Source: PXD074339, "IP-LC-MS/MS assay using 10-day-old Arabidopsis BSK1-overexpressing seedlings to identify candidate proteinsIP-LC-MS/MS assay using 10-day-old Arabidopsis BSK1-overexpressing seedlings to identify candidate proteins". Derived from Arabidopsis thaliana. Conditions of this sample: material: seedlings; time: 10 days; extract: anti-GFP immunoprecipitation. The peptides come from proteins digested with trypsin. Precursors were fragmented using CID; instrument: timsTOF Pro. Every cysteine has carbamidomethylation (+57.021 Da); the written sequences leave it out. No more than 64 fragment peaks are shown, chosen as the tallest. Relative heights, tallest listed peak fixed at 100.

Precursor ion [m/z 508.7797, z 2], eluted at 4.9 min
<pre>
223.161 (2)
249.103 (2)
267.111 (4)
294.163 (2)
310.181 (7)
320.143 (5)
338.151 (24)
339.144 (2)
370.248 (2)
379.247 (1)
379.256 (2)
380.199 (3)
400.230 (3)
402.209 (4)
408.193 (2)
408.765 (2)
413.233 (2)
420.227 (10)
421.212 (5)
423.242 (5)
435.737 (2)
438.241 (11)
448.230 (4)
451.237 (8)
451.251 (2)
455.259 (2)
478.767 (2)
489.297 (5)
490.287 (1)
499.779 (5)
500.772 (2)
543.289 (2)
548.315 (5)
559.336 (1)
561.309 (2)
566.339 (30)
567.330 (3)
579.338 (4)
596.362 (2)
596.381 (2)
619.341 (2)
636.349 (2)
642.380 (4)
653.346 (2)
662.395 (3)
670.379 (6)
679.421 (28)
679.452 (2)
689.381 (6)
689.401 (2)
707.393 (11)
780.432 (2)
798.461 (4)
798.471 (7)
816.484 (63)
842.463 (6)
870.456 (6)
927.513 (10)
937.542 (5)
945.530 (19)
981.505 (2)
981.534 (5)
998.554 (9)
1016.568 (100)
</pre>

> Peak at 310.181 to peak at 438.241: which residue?
Spacing 128.060 -> glutamine (Q), residue mass 128.059.

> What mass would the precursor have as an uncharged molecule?
With 1.00728 as the proton mass, (m/z − 1.00728) × 2 = 1015.545 Da.

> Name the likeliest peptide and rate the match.
AEHIKQYK
Match probability: 99%

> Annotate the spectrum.
1016.568 [p], 816.484 [y6], 566.339 [y4], 679.421 [y5], 338.151 [b3], 945.530 [y7], 707.393 [b6], 438.241 [y3], 927.513 [y7-H2O], 451.237 [b4], 310.181 [y2], 842.463 [a7], 689.381 [b6-H2O], 870.456 [b7], 320.143 [b3-H2O], 499.779 [p-H2O++], 421.212 [y3-NH3], 423.242 [a4], 579.338 [b5], 267.111 [int EH], 400.230 [y6-NH3++], 380.199 [int EHI], 662.395 [y5-NH3], 435.737 [b7++], 370.248 [int IKQ], 249.103 [int EH-H2O]

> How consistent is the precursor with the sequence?
Theoretical m/z 508.7798; mass error -0.2 ppm.

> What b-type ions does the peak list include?
b3, b4, b5, b6 and b7.